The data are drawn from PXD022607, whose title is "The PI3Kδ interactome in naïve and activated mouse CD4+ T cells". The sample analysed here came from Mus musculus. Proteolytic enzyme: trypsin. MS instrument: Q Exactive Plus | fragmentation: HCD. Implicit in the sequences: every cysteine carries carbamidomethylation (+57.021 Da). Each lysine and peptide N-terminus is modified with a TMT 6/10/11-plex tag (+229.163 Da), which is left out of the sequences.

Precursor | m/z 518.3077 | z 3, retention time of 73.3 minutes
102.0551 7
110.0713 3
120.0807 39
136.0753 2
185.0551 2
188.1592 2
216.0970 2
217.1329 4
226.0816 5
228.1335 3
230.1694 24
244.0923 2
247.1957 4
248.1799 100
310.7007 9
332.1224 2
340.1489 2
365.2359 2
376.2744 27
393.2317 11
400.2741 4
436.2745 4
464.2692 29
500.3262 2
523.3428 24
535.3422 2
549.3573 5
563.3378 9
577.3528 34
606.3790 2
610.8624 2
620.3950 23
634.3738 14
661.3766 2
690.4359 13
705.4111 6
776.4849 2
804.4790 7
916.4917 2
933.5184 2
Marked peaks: 376.2744 y1+ +K, 523.3428 y2+ +F, 620.3950 y3+ +P, 310.7007 y3++, 393.2317 b1+ +Y, 464.2692 b2+ +A, 577.3528 b3+ +I, 690.4359 b4+ +L, 804.4790 b5+ +N, 933.5184 b6+ +E, 916.4917 b6-NH3+, 365.2359 a1+, 436.2745 a2+, 549.3573 a3+, 776.4849 a5+, 216.0970 int(NE-CO), 226.0816 int(NE-H2O), 228.1335 int(LN), 244.0923 int(NE), 102.0551 E immonium, 120.0807 F immonium, 136.0753 Y immonium, 230.1694 whole tag
Likeliest peptide: YAILNEPFK [high, 99%]
PTMs: only the fixed ones
Theoretical neutral mass: 1551.9067 Da
Share of listed intensity explained: 63%
Backbone bonds with an ion: 8 of 8
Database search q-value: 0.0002
Protein match: Chromodomain-helicase-DNA-binding protein 4 (Chd4, Q6PDQ2)
Taxon: Mus musculus
Order taken from the database: none